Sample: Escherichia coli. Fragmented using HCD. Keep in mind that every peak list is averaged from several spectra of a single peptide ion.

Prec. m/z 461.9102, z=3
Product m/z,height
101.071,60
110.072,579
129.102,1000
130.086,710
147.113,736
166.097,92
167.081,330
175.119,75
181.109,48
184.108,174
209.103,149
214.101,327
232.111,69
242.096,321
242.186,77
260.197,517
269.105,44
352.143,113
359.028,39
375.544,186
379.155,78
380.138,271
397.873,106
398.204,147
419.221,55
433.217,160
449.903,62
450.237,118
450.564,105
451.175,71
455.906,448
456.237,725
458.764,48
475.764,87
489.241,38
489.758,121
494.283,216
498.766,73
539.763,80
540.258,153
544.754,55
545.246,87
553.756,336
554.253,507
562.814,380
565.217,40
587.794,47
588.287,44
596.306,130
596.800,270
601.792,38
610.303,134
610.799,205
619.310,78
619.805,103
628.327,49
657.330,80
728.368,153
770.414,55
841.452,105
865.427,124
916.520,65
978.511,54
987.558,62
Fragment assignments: y1 = 147.113, y2 = 260.197, y7 = 916.520, y7++ = 458.764, y8 = 987.558, y8++ = 494.283, y9++ = 562.814, y9+++ = 375.544, y10++ = 628.327, y10+++ = 419.221, b10++ = 619.310, y1-H2O = 129.102, y1-NH3 = 130.086, y2-H2O = 242.186, b2-H2O = 242.096, b3-H2O = 379.155, b3-NH3 = 380.138, b4-NH3 = 451.175, b5-NH3 = 565.217, b8-H2O++ = 489.241, b9-H2O++ = 553.756, b9-NH3++ = 554.253, b10-H2O++ = 610.303, b10-NH3++ = 610.799, a1 = 101.071, a2 = 232.111, prec-H2O+++ = 455.906, prec-NH3+++ = 456.237, internal HA-CO = 181.109, internal HA = 209.103, internal MH = 269.105, imm(H) = 110.072, b10++ isotope = 619.805
Peptide call: QMHANKREEIK
Estimated confidence: very high
Calculated mass: 1382.7089 Da; Explained intensity: 70%; Source protein: Elongation factor G (fusA, P0A6M8); Residues the ladder does not order: N5-E9